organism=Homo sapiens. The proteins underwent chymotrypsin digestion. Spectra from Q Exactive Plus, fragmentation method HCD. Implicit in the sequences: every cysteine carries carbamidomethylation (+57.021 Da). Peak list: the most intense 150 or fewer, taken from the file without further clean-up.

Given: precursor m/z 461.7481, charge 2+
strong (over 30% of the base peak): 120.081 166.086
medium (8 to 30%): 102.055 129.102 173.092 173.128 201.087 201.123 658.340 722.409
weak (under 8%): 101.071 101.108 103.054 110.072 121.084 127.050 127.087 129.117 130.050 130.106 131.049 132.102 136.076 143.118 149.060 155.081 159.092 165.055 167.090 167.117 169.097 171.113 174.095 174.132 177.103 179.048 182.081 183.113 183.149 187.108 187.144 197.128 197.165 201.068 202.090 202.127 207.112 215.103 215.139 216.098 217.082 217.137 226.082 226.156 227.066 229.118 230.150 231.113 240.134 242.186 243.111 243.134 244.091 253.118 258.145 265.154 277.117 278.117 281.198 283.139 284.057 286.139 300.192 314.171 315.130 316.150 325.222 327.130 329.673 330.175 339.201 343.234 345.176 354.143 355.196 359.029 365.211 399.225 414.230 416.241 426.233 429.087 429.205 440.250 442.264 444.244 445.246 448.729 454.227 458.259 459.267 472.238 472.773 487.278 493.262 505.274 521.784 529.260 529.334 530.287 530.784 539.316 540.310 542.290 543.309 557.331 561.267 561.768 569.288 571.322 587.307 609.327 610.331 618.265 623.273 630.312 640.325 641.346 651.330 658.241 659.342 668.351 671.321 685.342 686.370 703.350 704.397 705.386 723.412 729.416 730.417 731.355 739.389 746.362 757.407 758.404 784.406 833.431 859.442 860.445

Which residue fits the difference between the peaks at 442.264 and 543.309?
The step is 101.045; threonine (T) has residue mass 101.048 and matches it.

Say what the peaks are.
immonium K (101.108), immonium E (102.055), immonium F (120.081), immonium F iso1 (121.084), y_1 (166.086), y_1 iso1 (167.090), a_2 (173.092), a_2 iso1 (174.095), internal-DV-28 (187.108), b_2 (201.087), b_2 iso1 (202.090), internal-DV (215.103), internal-EL-28 (215.139), internal-TD (217.082), internal-KT (230.150), internal-LK (242.186), internal-EL (243.134), y_2 (265.154), b_3 (314.171), internal-TDV (316.150), internal-LKT-18 (325.222), b_6^2+ (329.673), b_6^2+ iso1 (330.175), internal-LKT (343.234), internal-KTD (345.176), y_7^2+ (426.233), b_4 (442.264), internal-KTDV (444.244), internal-KTDV iso1 (445.246), internal-LKTD (458.259), internal-LKTD iso1 (459.267), b_5 (543.309), y_5 (609.327), y_5 iso1 (610.331), b_6-18 (640.325), b_6 (658.340), b_6 iso1 (659.342), y_6-18 (704.397), y_6-17 (705.386), y_6 (722.409), y_6 iso1 (723.412), a_7 (729.416), a_7 iso1 (730.417), b_7 (757.407), b_7 iso1 (758.404), y_7-18 (833.431)

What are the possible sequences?
#1 AELKTDVF (99%)

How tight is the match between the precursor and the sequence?
Expected m/z 461.7477; deviation +1.0 ppm.